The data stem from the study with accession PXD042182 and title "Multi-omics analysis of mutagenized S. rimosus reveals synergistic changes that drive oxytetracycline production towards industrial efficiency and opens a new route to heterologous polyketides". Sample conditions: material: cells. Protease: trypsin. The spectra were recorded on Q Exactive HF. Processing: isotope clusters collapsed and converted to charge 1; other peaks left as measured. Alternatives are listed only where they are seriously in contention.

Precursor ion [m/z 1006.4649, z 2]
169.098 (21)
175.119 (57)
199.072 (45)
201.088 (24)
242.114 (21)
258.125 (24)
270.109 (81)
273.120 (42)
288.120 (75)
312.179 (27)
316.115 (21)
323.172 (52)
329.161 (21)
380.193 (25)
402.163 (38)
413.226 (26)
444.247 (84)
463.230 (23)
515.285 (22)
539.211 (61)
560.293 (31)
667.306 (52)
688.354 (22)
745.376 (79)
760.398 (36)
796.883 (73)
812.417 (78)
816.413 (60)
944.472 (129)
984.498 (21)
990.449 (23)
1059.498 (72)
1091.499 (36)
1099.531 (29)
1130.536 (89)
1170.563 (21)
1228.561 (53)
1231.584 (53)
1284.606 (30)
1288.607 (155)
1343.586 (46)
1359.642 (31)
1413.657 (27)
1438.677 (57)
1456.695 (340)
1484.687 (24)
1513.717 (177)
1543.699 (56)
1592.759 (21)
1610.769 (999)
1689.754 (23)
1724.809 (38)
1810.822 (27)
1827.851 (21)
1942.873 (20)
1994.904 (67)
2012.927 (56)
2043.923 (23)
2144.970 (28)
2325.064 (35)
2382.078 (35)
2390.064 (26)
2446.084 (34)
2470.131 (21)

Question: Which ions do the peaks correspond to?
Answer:
* 175.119 = y1+
* 312.179 = y2+
* 413.226 = y3+
* 560.293 = y4+
* 688.354 = y6+
* 745.376 = y7+
* 816.413 = y8+
* 944.472 = y9+
* 1059.498 = y10+
* 1130.536 = y11+
* 1231.584 = y12+
* 1288.607 = y13+
* 1359.642 = y14+
* 1456.695 = y15+
* 1513.717 = y16+
* 1610.769 = y17+
* 1724.809 = y18+
* 288.120 = b3+
* 402.163 = b4+
* 1438.677 = y15-H2O+
* 1592.759 = y17-H2O+
* 796.883 = y17-H2O++
* 199.072 = b2-H2O+
* 270.109 = b3-H2O+
* 539.211 = b6-NH3+
* 169.098 = internal PA
* 273.120 = internal SAN
* 323.172 = internal PGPA
* 380.193 = internal PGPAG

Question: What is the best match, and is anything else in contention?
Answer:
  (+42.01)-SSANPGPAGTADQAGGAFTHR (0.99)

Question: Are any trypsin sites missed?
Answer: None present.

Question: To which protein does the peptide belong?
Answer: Multidrug resistance protein 3 (bmr1, A0ABY3YSV2), residues 2 to 22.